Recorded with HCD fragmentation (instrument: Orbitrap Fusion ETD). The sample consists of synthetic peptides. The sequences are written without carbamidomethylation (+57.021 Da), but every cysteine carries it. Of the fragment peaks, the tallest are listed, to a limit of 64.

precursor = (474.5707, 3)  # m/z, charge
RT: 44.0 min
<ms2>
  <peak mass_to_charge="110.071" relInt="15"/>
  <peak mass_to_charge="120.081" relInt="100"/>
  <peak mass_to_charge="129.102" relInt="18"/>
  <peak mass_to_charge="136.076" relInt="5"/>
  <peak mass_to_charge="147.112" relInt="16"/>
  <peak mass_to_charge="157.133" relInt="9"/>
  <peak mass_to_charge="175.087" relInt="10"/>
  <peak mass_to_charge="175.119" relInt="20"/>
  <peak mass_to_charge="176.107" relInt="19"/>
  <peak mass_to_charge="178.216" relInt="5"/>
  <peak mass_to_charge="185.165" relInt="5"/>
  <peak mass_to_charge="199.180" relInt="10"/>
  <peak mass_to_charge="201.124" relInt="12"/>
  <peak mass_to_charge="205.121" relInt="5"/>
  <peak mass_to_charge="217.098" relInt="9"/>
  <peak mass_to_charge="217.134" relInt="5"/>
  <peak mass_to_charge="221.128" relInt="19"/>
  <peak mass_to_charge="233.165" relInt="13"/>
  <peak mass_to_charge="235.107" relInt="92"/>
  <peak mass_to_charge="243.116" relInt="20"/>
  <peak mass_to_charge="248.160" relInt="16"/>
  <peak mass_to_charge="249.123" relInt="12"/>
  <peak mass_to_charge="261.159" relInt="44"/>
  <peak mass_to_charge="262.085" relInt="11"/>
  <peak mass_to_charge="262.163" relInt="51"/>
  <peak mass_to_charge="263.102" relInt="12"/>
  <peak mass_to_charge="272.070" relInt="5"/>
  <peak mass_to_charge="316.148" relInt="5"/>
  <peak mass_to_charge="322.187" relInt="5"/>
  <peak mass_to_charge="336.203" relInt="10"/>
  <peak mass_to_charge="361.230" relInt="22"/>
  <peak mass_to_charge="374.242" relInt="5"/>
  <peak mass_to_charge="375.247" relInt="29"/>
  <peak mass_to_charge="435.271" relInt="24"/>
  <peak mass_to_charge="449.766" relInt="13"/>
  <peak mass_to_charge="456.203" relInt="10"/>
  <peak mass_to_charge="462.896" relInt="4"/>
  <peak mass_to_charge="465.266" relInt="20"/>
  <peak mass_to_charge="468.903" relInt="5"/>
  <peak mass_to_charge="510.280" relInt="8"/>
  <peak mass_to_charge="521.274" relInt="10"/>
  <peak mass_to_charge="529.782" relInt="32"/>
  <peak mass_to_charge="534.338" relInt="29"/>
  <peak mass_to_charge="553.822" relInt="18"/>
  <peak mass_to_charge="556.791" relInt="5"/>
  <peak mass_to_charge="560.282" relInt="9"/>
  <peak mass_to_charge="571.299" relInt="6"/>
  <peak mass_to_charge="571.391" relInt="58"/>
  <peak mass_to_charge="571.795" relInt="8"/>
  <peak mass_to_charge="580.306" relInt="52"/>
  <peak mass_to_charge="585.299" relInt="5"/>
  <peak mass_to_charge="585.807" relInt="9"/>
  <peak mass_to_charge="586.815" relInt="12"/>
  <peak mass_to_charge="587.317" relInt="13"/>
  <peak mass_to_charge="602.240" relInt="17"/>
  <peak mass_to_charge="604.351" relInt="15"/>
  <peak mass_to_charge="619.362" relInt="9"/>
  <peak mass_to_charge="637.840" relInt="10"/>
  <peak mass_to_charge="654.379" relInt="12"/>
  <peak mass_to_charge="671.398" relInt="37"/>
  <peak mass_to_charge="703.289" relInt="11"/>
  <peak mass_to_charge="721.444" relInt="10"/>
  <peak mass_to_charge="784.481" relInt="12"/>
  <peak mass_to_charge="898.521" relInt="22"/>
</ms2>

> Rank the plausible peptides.
1. DFTCNLHVLFR [0.99]

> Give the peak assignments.
imm. H at 110.071, imm. F at 120.081, y1 at 175.119, int FT-CO at 221.128, int LF-CO at 233.165, a2 at 235.107, int FT at 249.123, int LF at 261.159, int TC at 262.085, b2 at 263.102, y2 at 322.187, y5^2+ at 336.203, y3 at 435.271, y7^2+ at 449.766, y8^2+ at 529.782, y4 at 534.338, y9-H2O^2+ at 571.299, y9-NH3^2+ at 571.795, y9^2+ at 580.306, y5 at 671.398, y6 at 784.481, y7 at 898.521

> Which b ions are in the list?
b2.

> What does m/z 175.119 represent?
The peak at m/z 175.119 belongs to y1, i.e. the last residue (R), charge 1+.

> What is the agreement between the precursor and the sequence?
The expected m/z is 474.5713, making the error -1.3 ppm.

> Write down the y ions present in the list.
y1, y2, y3, y4, y5, y6, y7, y8 and y9.